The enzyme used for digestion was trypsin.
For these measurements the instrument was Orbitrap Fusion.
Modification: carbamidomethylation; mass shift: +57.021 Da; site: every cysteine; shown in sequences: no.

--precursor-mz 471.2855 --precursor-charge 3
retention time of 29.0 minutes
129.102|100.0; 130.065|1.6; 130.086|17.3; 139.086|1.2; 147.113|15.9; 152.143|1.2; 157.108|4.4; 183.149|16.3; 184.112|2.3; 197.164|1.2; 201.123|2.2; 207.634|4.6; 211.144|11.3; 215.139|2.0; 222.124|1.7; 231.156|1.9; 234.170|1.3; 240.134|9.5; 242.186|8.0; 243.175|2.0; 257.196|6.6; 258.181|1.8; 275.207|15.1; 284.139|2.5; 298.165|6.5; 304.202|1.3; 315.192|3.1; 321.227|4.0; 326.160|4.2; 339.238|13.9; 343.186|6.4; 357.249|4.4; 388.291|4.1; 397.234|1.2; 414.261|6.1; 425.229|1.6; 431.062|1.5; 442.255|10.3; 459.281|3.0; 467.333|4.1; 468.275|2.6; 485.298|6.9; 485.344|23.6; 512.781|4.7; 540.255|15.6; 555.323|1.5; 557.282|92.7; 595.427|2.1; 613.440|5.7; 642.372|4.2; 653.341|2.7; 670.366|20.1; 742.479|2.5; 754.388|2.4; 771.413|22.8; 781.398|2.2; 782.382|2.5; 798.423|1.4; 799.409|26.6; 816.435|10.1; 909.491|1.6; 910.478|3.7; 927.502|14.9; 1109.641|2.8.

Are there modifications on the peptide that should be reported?
None to report.

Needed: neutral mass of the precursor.
1410.835 Da, calculated as (m/z − 1.00728) × 3.

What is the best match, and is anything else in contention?
RWVDLEKPLKK - 99%

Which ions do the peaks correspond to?
y1 = 147.113; y2 = 275.207; y3 = 388.291; y4 = 485.344; y4^2 = 243.175; y5 = 613.440; y6 = 742.479; b2 = 343.186; b3 = 442.255; b4 = 557.282; b5 = 670.366; b6 = 799.409; b7 = 927.502; b8^2 = 512.781; y1-H2O = 129.102; y1-NH3 = 130.086; y2-H2O = 257.196; y2-NH3 = 258.181; y4-H2O = 467.333; b2-NH3 = 326.160; b3-NH3 = 425.229; b4-NH3 = 540.255; b5-NH3 = 653.341; b6-H2O = 781.398; b6-NH3 = 782.382; b7-H2O = 909.491; b7-NH3 = 910.478; a2 = 315.192; a3 = 414.261; a5 = 642.372; a6 = 771.413; int. PL-CO = 183.149; int. PL = 211.144; int. LK = 242.186; int. KPL = 339.238

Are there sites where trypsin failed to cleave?
2 missed, following R1 and K10.